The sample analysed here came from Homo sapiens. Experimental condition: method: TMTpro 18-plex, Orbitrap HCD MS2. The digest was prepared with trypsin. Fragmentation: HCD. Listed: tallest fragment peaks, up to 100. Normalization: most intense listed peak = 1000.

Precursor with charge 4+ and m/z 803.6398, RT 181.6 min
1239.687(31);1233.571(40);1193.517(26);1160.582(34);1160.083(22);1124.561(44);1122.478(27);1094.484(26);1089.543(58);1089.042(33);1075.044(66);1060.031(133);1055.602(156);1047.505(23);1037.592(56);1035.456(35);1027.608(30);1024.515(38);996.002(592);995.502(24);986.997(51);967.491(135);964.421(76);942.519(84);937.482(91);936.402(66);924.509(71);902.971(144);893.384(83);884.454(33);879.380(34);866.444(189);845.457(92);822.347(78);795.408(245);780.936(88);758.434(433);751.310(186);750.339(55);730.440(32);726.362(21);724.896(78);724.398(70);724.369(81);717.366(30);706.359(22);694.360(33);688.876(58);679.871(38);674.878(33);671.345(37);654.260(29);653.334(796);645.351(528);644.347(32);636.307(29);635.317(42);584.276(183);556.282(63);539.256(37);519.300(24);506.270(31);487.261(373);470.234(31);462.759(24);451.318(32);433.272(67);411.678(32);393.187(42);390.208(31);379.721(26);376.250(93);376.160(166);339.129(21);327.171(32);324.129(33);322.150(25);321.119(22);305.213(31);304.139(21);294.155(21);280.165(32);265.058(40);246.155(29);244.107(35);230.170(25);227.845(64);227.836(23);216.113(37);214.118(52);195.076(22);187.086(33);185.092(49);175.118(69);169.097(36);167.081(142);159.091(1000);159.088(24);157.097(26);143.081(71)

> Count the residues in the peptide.
29 residues.

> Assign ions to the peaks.
143.081 (int. AA), 157.097 (int. PS-CO), 159.091 (Imm-W), 167.081 (int. PS-H2O), 169.097 (int. AP), 175.118 (y1+), 185.092 (int. PS), 214.118 (int. AAA), 216.113 (int. GW-CO), 244.107 (int. GW), 246.155 (y2+), 265.058 (int. PS[Phospho]), 304.139 (int. PSH-H2O), 305.213 (cleaved tag), 322.150 (int. PSH), 327.171 (y7-H3PO4++), 376.160 (y7++), 376.250 (b1+), 390.208 (y4+), 393.187 (int. PSHA), 411.678 (y8++), 433.272 (b2+), 470.234 (y5-NH3+), 487.261 (y5+), 506.270 (int. PSHAL), 556.282 (y6-H3PO4+), 635.317 (int. PSHALE), 645.351 (b4+), 653.334 (y7-H3PO4+), 654.260 (y6+), 679.871 (b11-H2O++), 688.876 (b11++), 724.369 (y8-H3PO4+), 724.398 (b12++), 724.896 (b12++ 13C), 730.440 (a5+), 751.310 (y7+), 758.434 (b5+), 780.936 (b13++), 795.408 (y9-H3PO4+), 822.347 (y8+), 845.457 (b14++), 866.444 (y10-H3PO4+), 893.384 (y9+), 902.971 (b15++), 924.509 (b7-H2O+), 937.482 (y11-H3PO4+), 942.519 (b7+), 964.421 (y10+), 967.491 (b16++), 986.997 (b17-H2O++), 996.002 (b17++), 1027.608 (a8+), 1035.456 (y11+), 1037.592 (b8-H2O+), 1055.602 (b8+), 1089.042 (b18++), 1089.543 (b18++ 13C), 1124.561 (b19++), 1160.083 (b20++), 1160.582 (b20++ 13C), 1239.687 (b10+)

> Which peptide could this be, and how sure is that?
[TMTpro]-AGPDLPSLPSHALEDEGWAAAAPS[Phospho]PGSAR (99%)

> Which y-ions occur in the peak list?
y1, y2, y4, y5, y6, y7, y8, y9, y10 and y11.

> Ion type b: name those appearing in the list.
b1, b2, b4, b5, b7, b8, b10, b11, b12, b13, b14, b15, b16, b17, b18, b19 and b20.

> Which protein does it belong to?
Cdc42 effector protein 4 (CDC42EP4, Q9H3Q1), residues 269 to 297.

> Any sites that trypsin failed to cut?
Zero.